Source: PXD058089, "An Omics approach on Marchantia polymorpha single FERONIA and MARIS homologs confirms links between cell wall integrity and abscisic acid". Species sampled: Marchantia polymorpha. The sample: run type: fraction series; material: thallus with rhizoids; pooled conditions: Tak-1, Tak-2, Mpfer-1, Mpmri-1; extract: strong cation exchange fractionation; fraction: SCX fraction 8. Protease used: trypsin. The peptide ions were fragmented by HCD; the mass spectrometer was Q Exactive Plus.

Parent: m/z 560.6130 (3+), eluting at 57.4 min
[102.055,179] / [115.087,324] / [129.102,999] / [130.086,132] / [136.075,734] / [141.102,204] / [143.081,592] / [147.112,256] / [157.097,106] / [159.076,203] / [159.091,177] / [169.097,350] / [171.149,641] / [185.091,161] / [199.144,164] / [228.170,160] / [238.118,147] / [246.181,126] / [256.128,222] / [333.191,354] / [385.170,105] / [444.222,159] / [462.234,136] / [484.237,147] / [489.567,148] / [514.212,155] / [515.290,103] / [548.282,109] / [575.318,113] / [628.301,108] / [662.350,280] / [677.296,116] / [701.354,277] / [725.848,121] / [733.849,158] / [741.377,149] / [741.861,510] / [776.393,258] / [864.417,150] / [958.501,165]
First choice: VKPSAEEYNSLEWK (99%)
Mass error: -1.8 ppm
Cleavages seen: 8 of 13
Order not fixed by the main ion series: V1-K2, P3-E7
Annotated peaks:
Imm-E	102.055
y1-H2O	129.102
y1-NH3	130.086
Imm-Y	136.075
y1	147.112
Imm-W	159.091
b2	228.170
internal-PSA-H2O	238.118
internal-PSA	256.128
y2	333.191
internal-PSAE	385.170
y3-H2O	444.222
y3	462.234
internal-PSAEE	514.212
y4	575.318
y5	662.350
b7	741.377
y6	776.393